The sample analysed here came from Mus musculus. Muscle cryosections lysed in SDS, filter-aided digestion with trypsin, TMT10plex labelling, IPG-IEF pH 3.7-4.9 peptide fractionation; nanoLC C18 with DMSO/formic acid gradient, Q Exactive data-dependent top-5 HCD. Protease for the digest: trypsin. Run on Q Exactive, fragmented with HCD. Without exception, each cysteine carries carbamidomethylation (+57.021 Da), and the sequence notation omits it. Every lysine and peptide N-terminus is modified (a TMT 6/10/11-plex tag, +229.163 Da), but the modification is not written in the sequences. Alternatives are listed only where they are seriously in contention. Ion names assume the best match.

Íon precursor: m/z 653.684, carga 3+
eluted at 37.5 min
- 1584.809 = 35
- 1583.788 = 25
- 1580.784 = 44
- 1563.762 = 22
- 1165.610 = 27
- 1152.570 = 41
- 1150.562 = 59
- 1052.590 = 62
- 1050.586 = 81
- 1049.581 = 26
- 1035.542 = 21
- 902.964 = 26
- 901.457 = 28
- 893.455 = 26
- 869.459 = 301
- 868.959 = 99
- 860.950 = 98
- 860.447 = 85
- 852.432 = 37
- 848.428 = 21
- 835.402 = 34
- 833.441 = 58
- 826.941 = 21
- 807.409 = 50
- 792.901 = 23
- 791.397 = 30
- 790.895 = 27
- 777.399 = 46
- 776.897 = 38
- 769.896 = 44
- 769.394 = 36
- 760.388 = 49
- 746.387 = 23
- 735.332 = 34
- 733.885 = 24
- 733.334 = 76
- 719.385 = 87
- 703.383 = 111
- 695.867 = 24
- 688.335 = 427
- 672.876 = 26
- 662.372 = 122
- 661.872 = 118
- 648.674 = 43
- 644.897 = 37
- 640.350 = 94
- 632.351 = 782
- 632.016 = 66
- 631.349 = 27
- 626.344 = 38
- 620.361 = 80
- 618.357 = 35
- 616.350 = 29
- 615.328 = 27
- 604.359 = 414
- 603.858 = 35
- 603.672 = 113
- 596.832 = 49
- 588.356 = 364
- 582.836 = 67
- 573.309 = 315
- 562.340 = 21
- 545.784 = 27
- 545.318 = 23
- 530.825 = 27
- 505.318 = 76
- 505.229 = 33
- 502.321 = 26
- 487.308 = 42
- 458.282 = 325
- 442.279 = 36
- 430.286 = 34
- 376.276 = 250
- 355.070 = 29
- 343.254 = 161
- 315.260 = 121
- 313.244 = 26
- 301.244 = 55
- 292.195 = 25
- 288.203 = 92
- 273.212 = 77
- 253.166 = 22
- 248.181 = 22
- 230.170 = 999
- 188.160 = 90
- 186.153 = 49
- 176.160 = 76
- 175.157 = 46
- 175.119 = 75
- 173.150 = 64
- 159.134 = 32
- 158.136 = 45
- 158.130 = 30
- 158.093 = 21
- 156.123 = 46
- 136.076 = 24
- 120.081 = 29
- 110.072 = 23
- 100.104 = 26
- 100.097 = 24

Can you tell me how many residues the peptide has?
The peptide has 10 residues.

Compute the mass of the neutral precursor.
Result 1958.030 Da; calc: (m/z − 1.00728) × 3.

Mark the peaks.
120.081 -> immonium F, 230.170 -> cleaved tag, 253.166 -> y2(2+), 315.260 -> a1, 343.254 -> b1, 376.276 -> y1, 430.286 -> a2, 458.282 -> b2, 487.308 -> y2-H2O, 505.318 -> y2, 545.318 -> a3, 573.309 -> b3, 588.356 -> y3-CH4SO, 596.832 -> b6(2+), 620.361 -> DFK internal, 632.351 -> p-CH4SO(3+), 688.335 -> b4, 703.383 -> y4-CH4SO, 807.409 -> a5, 835.402 -> b5

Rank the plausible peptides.
LDDDFKDM[+15.9949]EK
Certainty: confident, 99%